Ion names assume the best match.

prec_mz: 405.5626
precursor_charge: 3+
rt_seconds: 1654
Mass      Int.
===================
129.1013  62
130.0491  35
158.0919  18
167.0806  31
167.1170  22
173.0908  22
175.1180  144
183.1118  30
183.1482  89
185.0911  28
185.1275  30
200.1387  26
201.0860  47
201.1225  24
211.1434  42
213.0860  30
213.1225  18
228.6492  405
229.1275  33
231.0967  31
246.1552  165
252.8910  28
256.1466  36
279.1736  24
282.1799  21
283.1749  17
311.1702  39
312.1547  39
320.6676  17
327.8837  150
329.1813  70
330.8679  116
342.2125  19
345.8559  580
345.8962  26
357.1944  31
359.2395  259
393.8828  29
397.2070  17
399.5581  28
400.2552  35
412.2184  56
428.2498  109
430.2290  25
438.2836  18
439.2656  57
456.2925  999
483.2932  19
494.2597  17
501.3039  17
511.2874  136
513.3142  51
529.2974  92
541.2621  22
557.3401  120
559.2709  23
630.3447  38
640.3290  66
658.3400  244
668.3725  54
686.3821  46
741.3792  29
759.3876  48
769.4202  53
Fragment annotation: y1 +R at 175.1180; y2 +A at 246.1552; y3 +L at 359.2395; y4 +P at 456.2925; y4²⁺ at 228.6492; y5 +T at 557.3401; y5²⁺ at 279.1736; y6 +E at 686.3821; b2 +KA at 200.1387; b3 +E at 329.1813; b4 +V at 428.2498; b5 +T at 529.2974; b6 +E at 658.3400; b7 +T at 759.3876; y1-NH3 at 158.0919; y2-NH3 at 229.1275; y3-NH3 at 342.2125; y4-H2O at 438.2836; y4-NH3 at 439.2656; y6-H2O at 668.3725; y7-H2O at 769.4202; b2-NH3 at 183.1118; b3-H2O at 311.1702; b3-NH3 at 312.1547; b5-H2O at 511.2874; b5-H2O²⁺ at 256.1466; b6-H2O at 640.3290; b6-H2O²⁺ at 320.6676; b7-H2O at 741.3792; a4 at 400.2552; a5 at 501.3039; a6 at 630.3447; parent-H2O³⁺ at 399.5581; internal-AE-CO at 173.0908; internal-PL-CO at 183.1482; internal-LA at 185.1275; internal-AE at 201.0860; internal-VT at 201.1225; internal-PL at 211.1434; internal-TE-H2O at 213.0860; internal-TE at 231.0967; internal-PLA at 282.1799
Top candidate: KAEVTETPLAR 99%
Mods: none
Formula: C52H91N15O18
Monoisotopic mass: 1213.6667 Da
Backbone bonds with an ion: 9 of 10
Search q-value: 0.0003
Neutral mass: 1213.666 Da
Stretches of unproven order: K1-A2

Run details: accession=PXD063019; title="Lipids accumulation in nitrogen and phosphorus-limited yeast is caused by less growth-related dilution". Species in the dataset: Yarrowia lipolytica and Rhodotorula toruloides. Sample conditions: strain: IFO0880; material: cells; method: label-free data-dependent acquisition, Orbitrap Fusion Lumos. Enzyme: trypsin. Frag. method: HCD.